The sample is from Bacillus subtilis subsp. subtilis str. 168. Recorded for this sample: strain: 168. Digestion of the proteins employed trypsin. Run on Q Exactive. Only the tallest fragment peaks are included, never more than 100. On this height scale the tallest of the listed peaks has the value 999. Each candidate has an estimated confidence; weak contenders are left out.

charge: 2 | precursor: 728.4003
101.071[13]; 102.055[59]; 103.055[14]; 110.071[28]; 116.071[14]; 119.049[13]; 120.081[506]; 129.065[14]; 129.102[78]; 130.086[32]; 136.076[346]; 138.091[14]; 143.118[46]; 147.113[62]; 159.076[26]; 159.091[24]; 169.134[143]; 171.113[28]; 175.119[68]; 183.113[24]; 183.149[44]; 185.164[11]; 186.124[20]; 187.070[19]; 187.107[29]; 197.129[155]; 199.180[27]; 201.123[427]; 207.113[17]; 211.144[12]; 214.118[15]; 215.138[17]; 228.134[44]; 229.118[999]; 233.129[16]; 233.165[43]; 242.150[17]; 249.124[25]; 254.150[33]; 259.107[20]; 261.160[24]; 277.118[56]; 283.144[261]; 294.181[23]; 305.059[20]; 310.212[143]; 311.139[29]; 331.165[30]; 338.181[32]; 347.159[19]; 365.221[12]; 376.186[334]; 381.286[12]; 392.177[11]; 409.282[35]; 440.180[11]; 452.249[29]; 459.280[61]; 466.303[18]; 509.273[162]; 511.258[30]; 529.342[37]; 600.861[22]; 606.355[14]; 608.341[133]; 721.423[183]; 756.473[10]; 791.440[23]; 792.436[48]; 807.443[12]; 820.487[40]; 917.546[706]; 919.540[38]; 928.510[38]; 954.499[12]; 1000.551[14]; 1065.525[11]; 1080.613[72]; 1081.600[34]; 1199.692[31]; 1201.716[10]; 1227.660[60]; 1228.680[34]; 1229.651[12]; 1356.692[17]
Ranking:
#1 VEFYPVLVGSAFK: 0.99
Modifications: none; Formula: C72H106N14O18; Theoretical neutral mass: 1454.7810 Da; Precursor error: +3.5 ppm; Bond coverage: 11 of 12; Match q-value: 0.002; Source protein: Elongation factor G (fusA, P80868); Organism: Bacillus subtilis; Measured neutral mass: 1454.786 Da
What each peak is: 229.118: b2 | 917.546: y9 | 120.081: imm(F) | 201.123: a2 | 136.076: imm(Y) | 376.186: b3 | 283.144: internal-FY-CO | 721.423: y7 | 509.273: y5 | 197.129: internal-PV | 169.134: internal-PV-CO | 310.212: internal-PVL | 608.341: y6 | 129.102: y1-H2O | 1080.613: y10 | 147.113: y1 | 459.280: y9++ | 1227.660: y11 | 102.055: imm(E) | 277.118: internal-EF | 820.487: y8 | 409.282: internal-PVLV | 130.086: y1-NH3 | 311.139: internal-FY | 452.249: y4 | 159.076: internal-SA | 249.124: internal-EF-CO | 294.181: y2 | 259.107: internal-EF-H2O | 466.303: internal-PVLVG | 365.221: y3 | 440.180: internal-EFY